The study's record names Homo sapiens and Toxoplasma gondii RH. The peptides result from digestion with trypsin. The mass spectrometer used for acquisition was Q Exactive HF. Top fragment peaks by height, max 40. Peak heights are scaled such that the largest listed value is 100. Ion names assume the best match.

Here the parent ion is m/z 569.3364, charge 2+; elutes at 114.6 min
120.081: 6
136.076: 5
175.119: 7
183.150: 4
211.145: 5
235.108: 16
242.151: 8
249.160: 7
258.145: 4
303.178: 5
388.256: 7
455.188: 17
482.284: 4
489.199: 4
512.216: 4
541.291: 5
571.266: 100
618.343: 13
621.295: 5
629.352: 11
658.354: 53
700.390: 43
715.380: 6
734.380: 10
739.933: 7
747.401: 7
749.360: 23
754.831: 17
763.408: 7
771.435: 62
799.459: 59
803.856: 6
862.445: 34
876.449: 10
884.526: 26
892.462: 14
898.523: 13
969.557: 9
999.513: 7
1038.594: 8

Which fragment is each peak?
175.12 y1 +R
658.35 y6
771.44 y7 +L
884.53 y8 +L
1038.59 y10 +GP
482.28 y9-18^2+

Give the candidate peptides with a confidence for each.
VGPLLSPLEGR
Estimated confidence: 0.99

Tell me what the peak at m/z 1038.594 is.
m/z 1038.594 = y10; the last 10 residues (GPLLSPLEGR), charge 1+.

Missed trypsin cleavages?
No missed cleavages.

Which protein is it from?
Homeodomain-like domain protein (TGRH88_077150, A0A7J6K371, Toxoplasma gondii), residues 867 to 877.

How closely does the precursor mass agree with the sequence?
With a calculated m/z of 569.3350, the error comes to +2.5 ppm.